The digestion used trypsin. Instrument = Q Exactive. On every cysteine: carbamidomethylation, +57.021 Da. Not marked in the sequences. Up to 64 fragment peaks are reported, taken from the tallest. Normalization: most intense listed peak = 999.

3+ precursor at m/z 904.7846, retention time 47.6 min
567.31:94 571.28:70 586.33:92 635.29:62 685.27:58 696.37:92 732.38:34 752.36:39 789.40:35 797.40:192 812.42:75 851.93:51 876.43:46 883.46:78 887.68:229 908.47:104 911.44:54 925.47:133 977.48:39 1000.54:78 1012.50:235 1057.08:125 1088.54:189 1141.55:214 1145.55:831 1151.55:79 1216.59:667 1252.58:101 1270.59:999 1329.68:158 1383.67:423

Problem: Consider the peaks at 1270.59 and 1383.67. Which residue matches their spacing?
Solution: The peaks are 113.08 apart, matching leucine or isoleucine (L/I) with residue mass 113.08.

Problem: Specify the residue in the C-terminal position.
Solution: Lysine, i.e. K.

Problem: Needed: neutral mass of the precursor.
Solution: Using (m/z − 1.00728) × 3, the mass is 2711.332 Da.

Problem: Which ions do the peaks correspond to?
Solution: {"y5": 567.31, "y6": 696.37, "y7": 797.40, "y8": 925.47, "y9": 1088.54, "y10": 1145.55, "y11": 1216.59, "y12": 1329.68, "b5": 586.33, "b7": 812.42, "b8": 883.46, "b9": 1012.50, "b10": 1141.55, "b11": 1270.59, "b12": 1383.67, "b11-H2O": 1252.58, "int(PEAEEE)": 685.27}

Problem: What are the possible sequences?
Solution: LPFDLPEAEEELIAGYQTEYSGIK
Estimated confidence: 98%

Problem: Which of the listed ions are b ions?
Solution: b5, b7, b8, b9, b10, b11 and b12.

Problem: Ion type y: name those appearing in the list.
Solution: y5, y6, y7, y8, y9, y10, y11 and y12.